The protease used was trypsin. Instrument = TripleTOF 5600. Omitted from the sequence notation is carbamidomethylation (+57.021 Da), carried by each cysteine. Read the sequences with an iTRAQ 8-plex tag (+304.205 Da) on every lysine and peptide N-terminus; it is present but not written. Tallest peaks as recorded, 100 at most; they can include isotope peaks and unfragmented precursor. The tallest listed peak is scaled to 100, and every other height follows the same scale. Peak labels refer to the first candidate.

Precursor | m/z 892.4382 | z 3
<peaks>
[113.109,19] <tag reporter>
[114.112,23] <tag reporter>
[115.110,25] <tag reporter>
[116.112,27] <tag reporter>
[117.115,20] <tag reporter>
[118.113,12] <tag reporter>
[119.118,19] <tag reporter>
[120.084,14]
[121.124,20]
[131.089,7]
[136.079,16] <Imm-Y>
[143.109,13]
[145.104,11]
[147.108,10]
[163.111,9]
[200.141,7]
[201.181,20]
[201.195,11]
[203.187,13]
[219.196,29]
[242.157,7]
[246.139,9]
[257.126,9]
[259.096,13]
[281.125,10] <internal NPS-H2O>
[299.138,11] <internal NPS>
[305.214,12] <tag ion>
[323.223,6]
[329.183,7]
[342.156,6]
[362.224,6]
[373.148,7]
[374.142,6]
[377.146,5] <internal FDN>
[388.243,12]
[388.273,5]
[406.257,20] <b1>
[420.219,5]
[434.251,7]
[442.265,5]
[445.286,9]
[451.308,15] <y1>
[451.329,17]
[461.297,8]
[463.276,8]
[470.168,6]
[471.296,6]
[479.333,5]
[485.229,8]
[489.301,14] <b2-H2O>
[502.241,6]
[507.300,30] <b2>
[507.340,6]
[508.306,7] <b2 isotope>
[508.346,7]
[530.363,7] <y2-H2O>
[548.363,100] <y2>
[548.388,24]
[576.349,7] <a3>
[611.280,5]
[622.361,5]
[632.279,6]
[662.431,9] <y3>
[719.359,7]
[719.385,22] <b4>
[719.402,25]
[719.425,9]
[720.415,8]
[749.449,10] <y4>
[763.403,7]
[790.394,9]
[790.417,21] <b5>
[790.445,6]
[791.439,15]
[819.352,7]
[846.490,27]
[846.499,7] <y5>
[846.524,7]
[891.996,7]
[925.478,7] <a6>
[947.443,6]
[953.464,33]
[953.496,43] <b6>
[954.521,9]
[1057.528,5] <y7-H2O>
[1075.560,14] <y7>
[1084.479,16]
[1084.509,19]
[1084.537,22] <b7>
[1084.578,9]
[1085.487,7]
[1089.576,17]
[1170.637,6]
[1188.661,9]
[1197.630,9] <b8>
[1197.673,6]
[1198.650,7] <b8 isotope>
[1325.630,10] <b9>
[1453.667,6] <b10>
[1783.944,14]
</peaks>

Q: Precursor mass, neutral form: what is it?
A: With 1.00728 as the proton mass, (m/z − 1.00728) × 3 = 2674.293 Da.

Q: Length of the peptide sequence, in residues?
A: 18 residues long.

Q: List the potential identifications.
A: TTPN[Deamidated]AYMLQQFDNPSNPK (confidence 98%)